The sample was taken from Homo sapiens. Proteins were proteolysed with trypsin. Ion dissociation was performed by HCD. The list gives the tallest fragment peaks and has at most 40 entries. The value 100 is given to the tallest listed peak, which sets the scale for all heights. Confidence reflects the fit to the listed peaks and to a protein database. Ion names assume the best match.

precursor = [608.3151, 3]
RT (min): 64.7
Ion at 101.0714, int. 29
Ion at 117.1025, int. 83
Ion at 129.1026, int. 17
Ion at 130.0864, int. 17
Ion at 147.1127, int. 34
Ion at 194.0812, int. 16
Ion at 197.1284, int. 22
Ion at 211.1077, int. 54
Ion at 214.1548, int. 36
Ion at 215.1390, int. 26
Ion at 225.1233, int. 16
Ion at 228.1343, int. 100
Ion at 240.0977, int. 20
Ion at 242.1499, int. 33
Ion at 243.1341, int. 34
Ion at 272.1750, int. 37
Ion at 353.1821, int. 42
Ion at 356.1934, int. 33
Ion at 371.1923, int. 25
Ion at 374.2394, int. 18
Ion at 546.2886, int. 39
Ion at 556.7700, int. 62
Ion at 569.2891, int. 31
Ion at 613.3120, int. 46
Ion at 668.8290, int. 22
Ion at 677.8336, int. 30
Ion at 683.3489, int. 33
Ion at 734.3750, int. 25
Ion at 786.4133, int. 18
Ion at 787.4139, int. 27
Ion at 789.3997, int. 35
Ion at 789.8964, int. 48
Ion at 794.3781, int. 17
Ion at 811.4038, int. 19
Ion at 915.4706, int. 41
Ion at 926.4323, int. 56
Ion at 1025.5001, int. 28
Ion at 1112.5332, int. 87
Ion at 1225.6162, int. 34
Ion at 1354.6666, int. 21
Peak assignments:
- 147.1127: y1+
- 374.2394: y3+
- 546.2886: y5+
- 683.3489: y6+
- 811.4038: y7+
- 926.4323: y8+
- 1025.5001: y9+
- 1112.5332: y10+
- 556.7700: y10++
- 1225.6162: y11+
- 613.3120: y11++
- 1354.6666: y12+
- 677.8336: y12++
- 734.3750: y13++
- 228.1343: b2+
- 356.1934: b3+
- 129.1026: y1-H2O+
- 130.0864: y1-NH3+
- 794.3781: y7-NH3+
- 668.8290: y12-H2O++
- 789.3997: y14-H2O++
- 789.8964: y14-NH3++
- 211.1077: b2-NH3+
- 214.1548: int(QL-CO)
- 215.1390: int(LQ(deam)-CO)
- 242.1499: int(QL)
- 243.1341: int(LQ(deam))
- 371.1923: int(QLQ(deam))
- 101.0714: immonium Q
Sequence: VQQLQ(deam)ISVDQHGDNLK - high
Elemental formula: C77H127N23O28
Calculated monoisotopic mass: 1821.9221 Da
Mass error: +0.8 ppm
Protein match: Keratin, type II cytoskeletal 4 (KRT4, P19013)
Residues: 334-349
Order not fixed by the main ion series: V1-Q2, G12-D13, N14-L15